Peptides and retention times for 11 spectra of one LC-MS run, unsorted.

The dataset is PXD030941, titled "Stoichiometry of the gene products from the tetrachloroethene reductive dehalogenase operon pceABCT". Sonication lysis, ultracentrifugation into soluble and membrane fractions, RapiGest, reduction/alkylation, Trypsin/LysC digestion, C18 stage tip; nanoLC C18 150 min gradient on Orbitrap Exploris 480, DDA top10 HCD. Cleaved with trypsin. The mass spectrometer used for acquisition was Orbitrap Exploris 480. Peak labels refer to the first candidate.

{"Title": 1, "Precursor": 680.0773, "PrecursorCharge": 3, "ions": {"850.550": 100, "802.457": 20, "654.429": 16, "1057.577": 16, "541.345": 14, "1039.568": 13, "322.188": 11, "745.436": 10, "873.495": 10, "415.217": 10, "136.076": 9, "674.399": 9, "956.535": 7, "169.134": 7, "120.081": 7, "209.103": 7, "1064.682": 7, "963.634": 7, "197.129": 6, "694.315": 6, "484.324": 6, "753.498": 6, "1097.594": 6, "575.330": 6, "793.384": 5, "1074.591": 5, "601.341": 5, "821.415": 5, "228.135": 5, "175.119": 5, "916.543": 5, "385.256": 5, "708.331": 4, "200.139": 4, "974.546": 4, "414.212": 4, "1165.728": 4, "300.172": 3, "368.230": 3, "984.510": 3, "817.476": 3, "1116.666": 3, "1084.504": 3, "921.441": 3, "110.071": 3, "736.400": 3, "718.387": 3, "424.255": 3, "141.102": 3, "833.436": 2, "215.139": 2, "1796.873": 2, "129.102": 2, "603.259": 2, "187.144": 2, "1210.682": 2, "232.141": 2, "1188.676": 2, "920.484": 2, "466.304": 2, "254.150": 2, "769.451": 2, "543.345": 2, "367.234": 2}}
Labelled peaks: 175.119 y1; 385.256 y3; 484.324 y4; 541.345 y5; 654.429 y6; 753.498 y7; 850.550 y8; 963.634 y9; 1064.682 y10; 1165.728 y11; 209.103 b2; 322.188 b3; 575.330 b6; 674.399 b7; 745.436 b8; 802.457 b9; 873.495 b10; 974.546 b11; 1188.676 b13; 368.230 y3-NH3; 956.535 b11-H2O; 1057.577 b12-H2O; 169.134 int(PV-CO); 187.144 int(TL-CO); 197.129 int(PV); 215.139 int(TL); 228.135 int(VAG); 254.150 int(PGV); 367.234 int(LPGV); 424.255 int(PGVVA); 466.304 int(PVIGV); 110.071 Imm-H
Best candidate: AHLPGVVAGATTLPVIGVPIR
Confidence: 99%
tR = 70.1 min

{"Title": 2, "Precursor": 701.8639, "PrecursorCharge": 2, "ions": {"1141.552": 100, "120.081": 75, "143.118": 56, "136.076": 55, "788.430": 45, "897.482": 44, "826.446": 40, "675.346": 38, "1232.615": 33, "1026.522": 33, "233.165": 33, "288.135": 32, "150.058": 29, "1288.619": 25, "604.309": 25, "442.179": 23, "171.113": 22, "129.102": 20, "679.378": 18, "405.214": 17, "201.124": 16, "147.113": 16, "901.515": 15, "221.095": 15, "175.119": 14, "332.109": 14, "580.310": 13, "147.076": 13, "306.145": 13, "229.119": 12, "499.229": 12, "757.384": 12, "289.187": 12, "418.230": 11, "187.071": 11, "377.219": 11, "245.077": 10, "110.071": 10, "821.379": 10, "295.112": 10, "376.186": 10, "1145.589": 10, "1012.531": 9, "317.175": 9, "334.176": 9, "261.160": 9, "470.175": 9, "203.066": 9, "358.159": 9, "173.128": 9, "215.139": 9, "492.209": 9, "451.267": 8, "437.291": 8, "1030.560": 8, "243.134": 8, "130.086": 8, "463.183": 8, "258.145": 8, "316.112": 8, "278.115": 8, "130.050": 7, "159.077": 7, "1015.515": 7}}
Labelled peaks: 147.113 y1; 289.187 y3; 418.230 y4; 604.309 y5; 675.346 y6; 788.430 y7; 901.515 y8; 1030.560 y9; 1145.589 y10; 1232.615 y11; 171.113 b2; 258.145 b3; 129.102 y1-H2O; 130.086 y1-NH3; 201.124 y2-NH3; 143.118 a2; 332.109 int(SDE); 358.159 int(DEL)
Best candidate: GISDELLAWEAAK
Confidence: 99%
tR = 68.9 min

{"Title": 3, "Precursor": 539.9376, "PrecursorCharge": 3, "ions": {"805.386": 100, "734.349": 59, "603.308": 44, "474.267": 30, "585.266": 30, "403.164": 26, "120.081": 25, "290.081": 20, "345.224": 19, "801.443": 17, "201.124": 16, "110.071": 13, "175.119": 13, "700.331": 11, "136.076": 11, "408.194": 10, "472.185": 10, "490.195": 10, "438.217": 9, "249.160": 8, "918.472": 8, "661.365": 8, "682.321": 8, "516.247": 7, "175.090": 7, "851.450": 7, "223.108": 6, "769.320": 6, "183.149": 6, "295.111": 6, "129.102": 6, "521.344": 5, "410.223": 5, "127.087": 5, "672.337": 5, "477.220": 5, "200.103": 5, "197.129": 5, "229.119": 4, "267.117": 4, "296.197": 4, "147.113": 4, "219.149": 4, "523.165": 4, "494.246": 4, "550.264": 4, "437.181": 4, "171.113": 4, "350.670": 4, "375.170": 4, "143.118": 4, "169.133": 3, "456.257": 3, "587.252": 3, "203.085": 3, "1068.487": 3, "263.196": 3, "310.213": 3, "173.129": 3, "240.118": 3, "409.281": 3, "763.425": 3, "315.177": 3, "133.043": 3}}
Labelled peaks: 175.119 y1; 345.224 y3; 474.267 y4; 603.308 y5; 734.349 y6; 805.386 y7; 918.472 y8; 290.081 b2; 403.164 b3; 516.247 b4; 700.331 b6; 456.257 y4-H2O; 585.266 b5-H2O; 682.321 b6-H2O; 133.043 a1; 375.170 a3; 672.337 a6; 143.118 int(GL-CO); 171.113 int(GL); 173.129 int(IS-CO); 175.090 int(AM-CO); 201.124 int(IS); 203.085 int(AM)
Best candidate: C[Carbamidomethyl]EIISPIAMEEGLR
Confidence: 99%
tR = 66.3 min

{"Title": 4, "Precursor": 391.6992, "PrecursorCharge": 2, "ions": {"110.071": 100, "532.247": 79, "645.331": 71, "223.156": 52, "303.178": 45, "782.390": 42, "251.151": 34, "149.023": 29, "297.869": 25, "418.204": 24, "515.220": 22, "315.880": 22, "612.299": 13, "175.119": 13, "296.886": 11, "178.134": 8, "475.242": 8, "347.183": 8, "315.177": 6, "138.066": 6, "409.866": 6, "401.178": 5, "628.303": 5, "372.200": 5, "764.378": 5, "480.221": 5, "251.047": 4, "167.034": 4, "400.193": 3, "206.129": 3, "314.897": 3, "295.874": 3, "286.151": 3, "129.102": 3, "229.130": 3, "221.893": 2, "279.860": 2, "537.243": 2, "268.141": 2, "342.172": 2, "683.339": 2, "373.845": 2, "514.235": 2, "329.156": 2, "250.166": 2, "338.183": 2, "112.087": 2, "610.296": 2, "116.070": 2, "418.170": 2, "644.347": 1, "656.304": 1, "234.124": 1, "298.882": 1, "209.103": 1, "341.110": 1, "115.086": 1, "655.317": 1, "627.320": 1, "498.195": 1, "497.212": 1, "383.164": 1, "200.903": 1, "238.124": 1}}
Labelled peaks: 175.119 y1; 303.178 y3; 418.204 y4; 532.247 y5; 645.331 y6; 251.151 b2; 480.221 b4; 537.243 b5; 229.130 y2-NH3; 286.151 y3-NH3; 400.193 y4-H2O; 401.178 y4-NH3; 515.220 y5-NH3; 628.303 y6-NH3; 347.183 b3-H2O; 223.156 a2; 782.390 p; 110.071 Imm-H; 112.087 Imm-R-NH3
Best candidate: HLNN[Deamidated]GAR
Confidence: 99%
tR = 24.0 min

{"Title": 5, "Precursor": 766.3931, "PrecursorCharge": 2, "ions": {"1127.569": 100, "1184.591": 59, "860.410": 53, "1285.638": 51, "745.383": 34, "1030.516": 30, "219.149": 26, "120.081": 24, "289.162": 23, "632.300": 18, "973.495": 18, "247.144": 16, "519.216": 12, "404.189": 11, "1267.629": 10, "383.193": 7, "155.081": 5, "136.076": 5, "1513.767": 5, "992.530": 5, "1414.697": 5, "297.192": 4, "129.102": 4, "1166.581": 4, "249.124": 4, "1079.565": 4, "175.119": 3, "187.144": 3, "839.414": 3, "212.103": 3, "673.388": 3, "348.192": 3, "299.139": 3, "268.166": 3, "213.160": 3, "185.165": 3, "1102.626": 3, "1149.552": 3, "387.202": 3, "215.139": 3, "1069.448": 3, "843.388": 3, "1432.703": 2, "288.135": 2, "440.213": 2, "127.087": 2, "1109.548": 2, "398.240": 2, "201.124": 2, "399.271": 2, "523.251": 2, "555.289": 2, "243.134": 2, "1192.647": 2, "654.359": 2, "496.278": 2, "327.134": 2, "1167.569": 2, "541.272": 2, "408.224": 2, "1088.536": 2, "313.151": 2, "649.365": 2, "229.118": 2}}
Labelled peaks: 175.119 y1; 289.162 y2; 404.189 y3; 519.216 y4; 632.300 y5; 745.383 y6; 860.410 y7; 973.495 y8; 1030.516 y9; 1127.569 y10; 1184.591 y11; 1285.638 y12; 1432.703 y13; 247.144 b2; 348.192 b3; 843.388 y7-NH3; 1109.548 y10-H2O; 1166.581 y11-H2O; 1167.569 y11-NH3; 1267.629 y12-H2O; 1414.697 y13-H2O; 387.202 b4-H2O; 541.272 b6-H2O; 654.359 b7-H2O; 219.149 a2; 127.087 int(GP-CO); 155.081 int(GP); 201.124 int(LD-CO); 212.103 int(GPG); 229.118 int(LD); 249.124 int(FT); 268.166 int(PGL); 313.151 int(TGPG); 383.193 int(PGLD); 496.278 int(PGLDL); 120.081 Imm-F
Best candidate: VFTGPGLDLLDDNR
Confidence: 99%
tR = 67.5 min

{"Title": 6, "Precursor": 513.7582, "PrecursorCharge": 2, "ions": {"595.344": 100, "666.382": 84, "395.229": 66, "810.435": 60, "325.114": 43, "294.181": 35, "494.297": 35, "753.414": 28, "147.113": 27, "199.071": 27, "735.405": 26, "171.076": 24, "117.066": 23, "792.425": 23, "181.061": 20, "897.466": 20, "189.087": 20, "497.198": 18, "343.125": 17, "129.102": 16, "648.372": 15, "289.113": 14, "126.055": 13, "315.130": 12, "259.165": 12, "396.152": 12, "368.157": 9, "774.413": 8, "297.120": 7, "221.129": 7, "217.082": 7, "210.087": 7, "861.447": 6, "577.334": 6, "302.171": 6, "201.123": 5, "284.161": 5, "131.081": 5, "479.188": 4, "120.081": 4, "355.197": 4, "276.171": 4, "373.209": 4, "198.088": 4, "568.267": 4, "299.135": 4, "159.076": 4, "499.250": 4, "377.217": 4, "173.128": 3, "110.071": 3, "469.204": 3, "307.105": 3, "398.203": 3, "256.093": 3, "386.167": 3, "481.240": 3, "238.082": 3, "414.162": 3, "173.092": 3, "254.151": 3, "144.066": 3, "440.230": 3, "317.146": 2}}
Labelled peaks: 147.113 y1; 294.181 y2; 395.229 y3; 494.297 y4; 595.344 y5; 666.382 y6; 753.414 y7; 810.435 y8; 897.466 y9; 217.082 b2; 129.102 y1-H2O; 276.171 y2-H2O; 377.217 y3-H2O; 577.334 y5-H2O; 648.372 y6-H2O; 735.405 y7-H2O; 792.425 y8-H2O; 440.230 y9-H2O++; 199.071 b2-H2O; 256.093 b3-H2O; 343.125 b4-H2O; 414.162 b5-H2O; 189.087 a2; 131.081 int(SA-CO); 159.076 int(SA); 173.092 int(AT); 173.128 int(TV-CO); 201.123 int(TV); 284.161 int(TVT-H2O); 302.171 int(TVT); 317.146 int(GSAT); 373.209 int(ATVT); 120.081 Imm-F
Best candidate: ESGSATVTFK
Confidence: 99%
tR = 43.3 min

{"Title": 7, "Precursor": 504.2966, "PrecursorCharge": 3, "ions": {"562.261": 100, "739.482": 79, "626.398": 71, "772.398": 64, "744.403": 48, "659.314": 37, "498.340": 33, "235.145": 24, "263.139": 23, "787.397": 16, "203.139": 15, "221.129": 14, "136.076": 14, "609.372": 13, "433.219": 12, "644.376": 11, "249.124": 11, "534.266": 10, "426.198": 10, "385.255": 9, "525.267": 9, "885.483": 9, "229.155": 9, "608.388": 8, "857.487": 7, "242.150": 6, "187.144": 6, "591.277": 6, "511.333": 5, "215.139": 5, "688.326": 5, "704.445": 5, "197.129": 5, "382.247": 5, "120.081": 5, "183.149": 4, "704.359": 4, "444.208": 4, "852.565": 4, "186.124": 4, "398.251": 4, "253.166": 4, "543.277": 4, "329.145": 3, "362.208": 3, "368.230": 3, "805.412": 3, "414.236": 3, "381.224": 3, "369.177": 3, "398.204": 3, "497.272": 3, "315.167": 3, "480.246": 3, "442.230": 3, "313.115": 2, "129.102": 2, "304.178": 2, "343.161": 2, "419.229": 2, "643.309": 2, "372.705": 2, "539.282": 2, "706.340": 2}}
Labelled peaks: 229.155 y2; 385.255 y3; 498.340 y4; 626.398 y5; 739.482 y6; 852.565 y7; 304.178 b2; 433.219 b3; 562.261 b4; 659.314 b5; 772.398 b6; 885.483 b7; 368.230 y3-NH3; 609.372 y5-NH3; 534.266 a4; 744.403 a6; 857.487 a7; 242.150 int(LQ); 398.251 int(QIR); 511.333 int(LQIR); 120.081 Imm-F
Best candidate: RFEEPILQIRPL
Confidence: 99%
tR = 65.2 min

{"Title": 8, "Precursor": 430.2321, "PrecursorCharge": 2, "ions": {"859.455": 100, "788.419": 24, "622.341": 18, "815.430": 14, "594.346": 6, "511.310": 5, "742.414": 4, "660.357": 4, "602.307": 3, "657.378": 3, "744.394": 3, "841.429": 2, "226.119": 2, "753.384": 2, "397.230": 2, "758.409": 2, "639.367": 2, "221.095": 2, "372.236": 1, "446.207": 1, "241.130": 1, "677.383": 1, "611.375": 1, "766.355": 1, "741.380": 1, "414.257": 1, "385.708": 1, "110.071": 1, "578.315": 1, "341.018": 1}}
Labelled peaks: 221.095 y2; 446.207 y4; 602.307 y5; 758.409 y6; 414.257 b3; 511.310 b4; 639.367 b5; 385.708 b6++; 741.380 y6-NH3; 241.130 b2-NH3; 397.230 b3-NH3; 622.341 b5-NH3; 753.384 b6-NH3; 611.375 a5; 859.455 p
Best candidate: TRRPQMA
Confidence: 99%
tR = 29.1 min

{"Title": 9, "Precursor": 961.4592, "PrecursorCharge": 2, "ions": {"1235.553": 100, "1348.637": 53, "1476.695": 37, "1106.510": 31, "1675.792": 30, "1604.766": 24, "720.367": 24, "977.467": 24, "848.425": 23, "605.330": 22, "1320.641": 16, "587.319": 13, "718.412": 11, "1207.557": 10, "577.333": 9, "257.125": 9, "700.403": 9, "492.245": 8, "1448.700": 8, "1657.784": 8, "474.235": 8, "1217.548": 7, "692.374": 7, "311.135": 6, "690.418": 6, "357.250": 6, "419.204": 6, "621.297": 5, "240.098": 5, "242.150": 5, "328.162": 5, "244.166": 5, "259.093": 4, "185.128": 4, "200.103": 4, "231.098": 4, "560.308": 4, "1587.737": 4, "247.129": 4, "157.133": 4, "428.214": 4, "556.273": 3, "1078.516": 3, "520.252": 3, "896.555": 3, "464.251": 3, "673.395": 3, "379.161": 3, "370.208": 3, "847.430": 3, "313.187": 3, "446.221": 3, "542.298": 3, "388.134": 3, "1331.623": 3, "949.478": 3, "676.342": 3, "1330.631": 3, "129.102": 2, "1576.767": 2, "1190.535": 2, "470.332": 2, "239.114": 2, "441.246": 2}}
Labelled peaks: 247.129 y2; 446.221 y4; 419.204 b3; 520.252 b4; 621.297 b5; 720.367 b6; 848.425 b7; 977.467 b8; 1106.510 b9; 1235.553 b10; 1348.637 b11; 1476.695 b12; 1604.766 b13; 1675.792 b14; 428.214 y4-H2O; 556.273 y5-H2O; 1217.548 b10-H2O; 1330.631 b11-H2O; 1587.737 b13-NH3; 1657.784 b14-H2O; 692.374 a6; 949.478 a8; 1078.516 a9; 1207.557 a10; 1320.641 a11; 1448.700 a12; 1576.767 a13; 157.133 int(AL-CO); 185.128 int(AL); 200.103 int(QA); 231.098 int(EE-CO); 242.150 int(IQ); 257.125 int(QQ); 259.093 int(EE); 313.187 int(QAL); 328.162 int(QQA); 370.208 int(IQQ); 388.134 int(EEE); 441.246 int(IQQA); 1331.623 b11-H2O M+1
Best candidate: RFDTTVQEEEIQQALD
Confidence: 99%
tR = 61.1 min

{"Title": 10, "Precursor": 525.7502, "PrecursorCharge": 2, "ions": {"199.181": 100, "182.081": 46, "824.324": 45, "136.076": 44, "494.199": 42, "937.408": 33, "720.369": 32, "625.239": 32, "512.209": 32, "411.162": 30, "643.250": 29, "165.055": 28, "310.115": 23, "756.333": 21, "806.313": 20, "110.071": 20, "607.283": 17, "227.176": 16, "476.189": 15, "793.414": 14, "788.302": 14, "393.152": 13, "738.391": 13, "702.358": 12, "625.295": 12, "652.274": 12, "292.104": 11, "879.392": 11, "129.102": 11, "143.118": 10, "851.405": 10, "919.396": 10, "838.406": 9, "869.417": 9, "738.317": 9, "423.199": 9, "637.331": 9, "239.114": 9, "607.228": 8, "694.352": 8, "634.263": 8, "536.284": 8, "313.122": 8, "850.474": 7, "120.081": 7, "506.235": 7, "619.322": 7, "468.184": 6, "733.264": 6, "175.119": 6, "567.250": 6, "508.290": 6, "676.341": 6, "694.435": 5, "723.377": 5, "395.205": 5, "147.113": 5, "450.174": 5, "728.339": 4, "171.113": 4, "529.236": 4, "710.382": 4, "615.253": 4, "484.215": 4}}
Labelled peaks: 182.081 y1; 313.122 y2; 652.274 y5; 824.324 y7; 937.408 y8; 227.176 b2; 536.284 b5; 637.331 b6; 869.417 b8; 634.263 y5-H2O; 806.313 y7-H2O; 919.396 y8-H2O; 619.322 b6-H2O; 720.369 b7-H2O; 851.405 b8-H2O; 199.181 a2; 508.290 a5; 143.118 int(IG-CO); 171.113 int(IG); 239.114 int(HT); 310.115 int(GDH); 411.162 int(GDHT); 423.199 int(IGDH); 110.071 Imm-H; 136.076 Imm-Y
Best candidate: IIGDHTTMY
Confidence: 99%
tR = 50.0 min

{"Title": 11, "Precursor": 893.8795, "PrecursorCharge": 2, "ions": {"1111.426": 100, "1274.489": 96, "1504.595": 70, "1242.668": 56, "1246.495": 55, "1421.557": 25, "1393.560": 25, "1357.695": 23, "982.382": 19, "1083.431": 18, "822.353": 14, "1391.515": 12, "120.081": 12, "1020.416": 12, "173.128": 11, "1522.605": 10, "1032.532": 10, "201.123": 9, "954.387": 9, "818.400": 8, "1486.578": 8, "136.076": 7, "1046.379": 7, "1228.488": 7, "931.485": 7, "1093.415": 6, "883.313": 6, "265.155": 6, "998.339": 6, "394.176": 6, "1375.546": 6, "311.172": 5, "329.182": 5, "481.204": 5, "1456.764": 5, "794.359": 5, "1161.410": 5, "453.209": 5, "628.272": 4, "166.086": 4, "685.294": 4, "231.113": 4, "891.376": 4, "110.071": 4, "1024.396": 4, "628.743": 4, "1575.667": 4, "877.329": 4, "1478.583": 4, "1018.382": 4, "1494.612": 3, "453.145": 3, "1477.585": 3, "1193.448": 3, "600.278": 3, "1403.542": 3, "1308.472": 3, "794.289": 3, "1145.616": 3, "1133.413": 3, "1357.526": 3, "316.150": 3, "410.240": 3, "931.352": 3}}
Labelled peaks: 166.086 y1; 265.155 y2; 481.204 b4; 628.272 b5; 685.294 b6; 822.353 b7; 982.382 b8; 1111.426 b9; 1274.489 b10; 1421.557 b11; 1522.605 b12; 1093.415 b9-H2O; 628.743 b10-H2O++; 1403.542 b11-H2O; 1504.595 b12-H2O; 201.123 a2; 316.150 a3; 453.209 a4; 600.278 a5; 794.359 a7; 954.387 a8; 1083.431 a9; 1246.495 a10; 1393.560 a11; 1494.612 a12; 453.145 int(C[Carbamidomethyl]EY); 110.071 Imm-H; 120.081 Imm-F; 136.076 Imm-Y
Best candidate: IDDHFGHC[Carbamidomethyl]EYFTVF
Confidence: 99%
tR = 66.4 min